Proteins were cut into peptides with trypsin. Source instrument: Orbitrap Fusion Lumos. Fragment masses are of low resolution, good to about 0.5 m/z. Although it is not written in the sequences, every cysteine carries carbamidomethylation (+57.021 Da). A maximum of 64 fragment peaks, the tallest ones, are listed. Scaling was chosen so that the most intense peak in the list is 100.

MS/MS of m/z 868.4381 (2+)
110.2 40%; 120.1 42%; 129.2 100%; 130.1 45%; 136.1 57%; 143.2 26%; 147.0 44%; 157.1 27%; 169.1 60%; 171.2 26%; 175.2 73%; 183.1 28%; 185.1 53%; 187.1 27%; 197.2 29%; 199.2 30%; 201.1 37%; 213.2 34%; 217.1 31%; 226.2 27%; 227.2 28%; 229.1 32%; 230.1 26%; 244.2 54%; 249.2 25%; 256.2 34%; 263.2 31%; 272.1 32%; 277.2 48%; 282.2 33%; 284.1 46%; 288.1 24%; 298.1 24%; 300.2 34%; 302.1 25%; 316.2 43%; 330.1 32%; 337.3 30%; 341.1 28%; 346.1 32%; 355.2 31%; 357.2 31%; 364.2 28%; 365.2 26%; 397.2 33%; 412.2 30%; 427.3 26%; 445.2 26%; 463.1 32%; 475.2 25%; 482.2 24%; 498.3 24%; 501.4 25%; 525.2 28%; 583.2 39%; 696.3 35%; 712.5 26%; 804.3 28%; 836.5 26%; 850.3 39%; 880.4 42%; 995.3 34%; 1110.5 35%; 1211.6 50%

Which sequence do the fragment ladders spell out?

Given a precursor m/z of 868.4381 and a charge of 2+, the neutral mass equals 1734.862 Da.

y series, reading in from the C-terminus, initial value water plus a proton (19.018):
y1 175.2: +156.2 = R
y3 482.2: +307.0 = a gap, perhaps C(+57.02) + F, or C(+57.02) + M(+15.99)
y4 583.2: +101.0 = T
y5 696.3: +113.1 = L/I
y7 880.4: +184.1 = a gap, perhaps A + L/I, or P + S
y8 995.3: +114.9 = D
y9 1110.5: +115.2 = D
y10 1211.6: +101.1 = T
Delta mass, final y ion to intact peptide (MH+): 524.3 = a gap, left open

b ladder, starting at 1.007 for a proton, read from the N-terminus:
b2 244.2: +243.2 = a gap, perhaps D + K/Q, or E + N, or G + W, or R + S
b3 341.1: +96.9 = P
b4 412.2: +71.1 = A
b5 525.2: +113.0 = L/I

What the steps support is <gap 243.2>PALTDD<gap 184.1>LT<gap 307.0>R; they leave the rest open. L = Leu or Ile.

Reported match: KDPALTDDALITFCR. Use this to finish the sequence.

Gap 243.2 -> KD (243.122)
Gap 184.1 -> AL (184.121)
Gap 307.0 -> FC(cam) (307.099)
The peptide's calculated mass is 1734.861 Da.

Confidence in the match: confident
Ion assignments: y1+ 175.2, y3+ 482.2, y4+ 583.2, y5+ 696.3, y7+ 880.4, y8+ 995.3, y8++ 498.3, y9+ 1110.5, y10+ 1211.6, y14++ 804.3, b2+ 244.2, b3+ 341.1, b4+ 412.2, b5+ 525.2, y1-H2O+ 157.1, b2-H2O+ 226.2, b2-NH3+ 227.2, Imm-F 120.1